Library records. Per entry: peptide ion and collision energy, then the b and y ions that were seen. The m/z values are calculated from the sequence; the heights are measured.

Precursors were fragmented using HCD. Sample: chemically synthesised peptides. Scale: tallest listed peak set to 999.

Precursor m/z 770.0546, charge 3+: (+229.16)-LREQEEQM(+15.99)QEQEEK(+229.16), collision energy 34
376.28	599	y1
443.25	200	b5++
505.32	799	y2
507.77	599	b6++
571.80	599	b7++
634.36	799	y3
645.32	400	b8++
709.35	400	b9++
762.42	999	y4
773.87	799	b10++
837.90	400	b11++
891.46	400	y5

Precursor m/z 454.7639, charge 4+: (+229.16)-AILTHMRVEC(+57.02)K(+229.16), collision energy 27
268.66	20	y2++
301.21	90	b1
351.55	20	b7+++
376.28	100	y1
383.24	100	b5++
396.88	669	y7+++
414.29	559	b2
427.58	60	b9+++
430.56	230	y8+++
448.76	10	b6++
460.76	150	y5++
468.25	30	y9+++
480.93	40	b10+++
505.95	10	y10+++
526.28	999	y6++
527.38	470	b3
536.31	80	y2
594.81	849	y7++
628.42	260	b4
640.87	30	b9++
645.34	340	y8++
665.35	10	y3
701.88	30	y9++
764.42	10	y4

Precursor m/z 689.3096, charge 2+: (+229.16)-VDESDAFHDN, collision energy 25
248.09	30	y2
329.24	30	b1
385.15	380	y3
444.27	70	b2
532.22	60	y4
565.77	470	b8++
573.31	30	b3
603.25	120	y5
623.28	999	b9++
660.34	10	b4
718.28	10	y6
775.37	200	b5
805.31	10	y7
846.40	160	b6
934.35	20	y8
993.47	380	b7
1049.38	10	y9
1130.53	20	b8

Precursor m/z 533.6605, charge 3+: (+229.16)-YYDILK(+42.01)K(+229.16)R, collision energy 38
175.12	160	y1
266.69	20	y2++
351.74	20	y3++
393.23	70	b1
408.29	20	y4++
464.83	999	y5++
522.34	30	y6++
556.30	40	b2
603.87	110	y7++
671.32	619	b3
702.48	10	y3
712.93	160	b7++
784.41	130	b4
815.57	10	y4
897.49	50	b5
1067.60	10	b6

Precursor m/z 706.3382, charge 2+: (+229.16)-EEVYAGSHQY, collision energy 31
182.08	20	y1
310.14	120	y2
359.21	50	b1
447.20	170	y3
488.26	150	b2
534.23	40	y4
551.77	500	b8++
587.32	250	b3
591.25	60	y5
615.80	999	b9++
662.29	50	y6
750.39	290	b4
821.42	240	b5
825.35	30	y7
878.45	380	b6
924.42	20	y8
965.48	859	b7
1053.46	10	y9
1102.54	170	b8

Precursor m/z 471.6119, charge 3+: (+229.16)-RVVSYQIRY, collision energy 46
182.08	138	y1
193.64	930	b1++
243.17	103	b2++
292.71	172	b3++
336.22	620	b4++
338.18	138	y2
386.27	310	b1
417.76	517	b5++
451.27	310	y3
481.78	551	b6++
485.34	69	b2
538.33	69	b7++
579.32	999	y4
671.44	310	b4
742.39	344	y5
829.42	482	y6
834.50	310	b5
928.49	172	y7
962.56	138	b6
1027.56	69	y8

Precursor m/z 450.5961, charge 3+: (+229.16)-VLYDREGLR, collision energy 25
175.12	276	y1
288.20	34	y2
315.69	999	y5++
329.24	69	b1
345.22	138	y3
373.20	17	y6++
438.76	103	b5++
442.32	172	b2
474.27	121	y4
503.28	52	b6++
511.27	52	y8++
531.79	69	b7++
588.33	258	b8++
605.39	52	b3
720.41	224	b4

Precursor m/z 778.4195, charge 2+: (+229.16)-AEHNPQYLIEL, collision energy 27
261.14	20	y2
374.23	20	y3
453.74	250	b6++
535.27	769	b7++
567.31	40	b3
591.81	999	b8++
648.35	360	b9++
650.38	10	y5
681.35	140	b4
712.87	340	b10++
875.49	20	y7
906.46	40	b6
1069.53	30	b7
1182.61	30	b8
1295.69	10	b9

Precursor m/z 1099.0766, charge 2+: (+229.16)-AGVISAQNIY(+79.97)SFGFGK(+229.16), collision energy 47
301.21	370	b1
358.23	999	b2
376.28	370	y1
433.30	250	y2
457.30	869	b3
570.38	330	b4
580.37	70	y3
637.39	90	y4
657.41	260	b5
728.45	110	b6
784.46	40	y5
856.51	100	b7
871.49	50	y6
970.55	110	b8

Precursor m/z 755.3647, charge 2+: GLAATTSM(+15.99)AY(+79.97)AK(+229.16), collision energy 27
171.11	130	b2
242.15	609	b3
313.19	250	b4
376.28	869	y1
414.23	300	b5
447.31	559	y2
515.28	160	b6
548.75	240	y7++
599.27	460	y8++
634.79	320	y9++
690.34	619	y3
761.38	999	y4
908.42	430	y5
995.45	749	y6
1096.49	460	y7
1197.54	280	y8

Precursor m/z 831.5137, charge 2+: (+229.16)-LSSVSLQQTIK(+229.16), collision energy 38
343.25	579	b1
376.28	999	y1
430.29	300	b2
489.36	230	y2
517.32	410	b3
590.41	240	y3
616.39	250	b4
703.42	340	b5
718.47	130	y4
816.50	150	b6
846.52	110	y5
944.56	160	b7
959.61	60	y6
1046.64	110	y7
1072.62	90	b8
1145.71	40	y8
1173.67	60	b9
1232.74	20	y9
1286.75	20	b10
1319.77	50	y10

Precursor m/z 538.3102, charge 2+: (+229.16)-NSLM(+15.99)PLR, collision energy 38
175.12	999	y1
288.20	20	y2
344.21	180	b1
385.26	180	y3
431.25	250	b2
544.33	480	b3
645.38	10	y5
691.36	220	b4
732.41	10	y6
901.50	20	b6

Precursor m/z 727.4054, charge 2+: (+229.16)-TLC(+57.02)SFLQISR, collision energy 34
175.12	959	y1
262.15	200	y2
331.22	779	b1
375.24	140	y3
444.30	500	b2
503.29	150	y4
604.33	230	b3
616.38	150	y5
691.36	450	b4
763.45	130	y6
838.43	999	b5
850.48	340	y7
951.52	769	b6
1010.51	649	y8
1079.58	779	b7
1123.59	699	y9
1192.66	250	b8
1279.69	290	b9

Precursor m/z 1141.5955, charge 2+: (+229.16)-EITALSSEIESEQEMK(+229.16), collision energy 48
359.21	999	b1
376.28	150	y1
472.30	360	b2
507.32	100	y2
573.34	410	b3
636.36	40	y3
644.38	280	b4
757.47	100	b5
764.42	20	y4
844.50	40	b6
931.53	10	b7
980.49	20	y6
1060.57	20	b8